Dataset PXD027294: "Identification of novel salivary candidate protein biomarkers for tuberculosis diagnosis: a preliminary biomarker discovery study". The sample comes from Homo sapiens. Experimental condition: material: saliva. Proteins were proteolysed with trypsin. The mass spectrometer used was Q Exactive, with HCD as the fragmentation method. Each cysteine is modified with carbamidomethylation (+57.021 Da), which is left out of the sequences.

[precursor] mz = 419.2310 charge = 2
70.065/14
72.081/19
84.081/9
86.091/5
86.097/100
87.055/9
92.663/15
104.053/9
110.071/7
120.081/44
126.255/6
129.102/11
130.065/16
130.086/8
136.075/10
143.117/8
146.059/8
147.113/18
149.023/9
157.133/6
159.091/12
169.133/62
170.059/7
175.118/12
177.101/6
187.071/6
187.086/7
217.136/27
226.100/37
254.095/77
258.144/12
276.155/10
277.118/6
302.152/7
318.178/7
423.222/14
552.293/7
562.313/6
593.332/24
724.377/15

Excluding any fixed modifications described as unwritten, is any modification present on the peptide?
No, there is none to report.

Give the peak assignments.
- 86.097: immonium L/I
- 120.081: immonium F
- 217.136: a2
- 593.332: y5
- 147.113: y1
- 724.377: y6
- 423.222: y3
- 258.144: y2-H2O
- 129.102: y1-H2O
- 276.155: y2
- 84.081: immonium K-NH3
- 104.053: immonium M
- 130.086: y1-NH3
- 302.152: b3
- 562.313: b5
- 277.118: int. FE

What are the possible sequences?
LMGLFEK
Confidence: 0.99

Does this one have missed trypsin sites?
None were missed.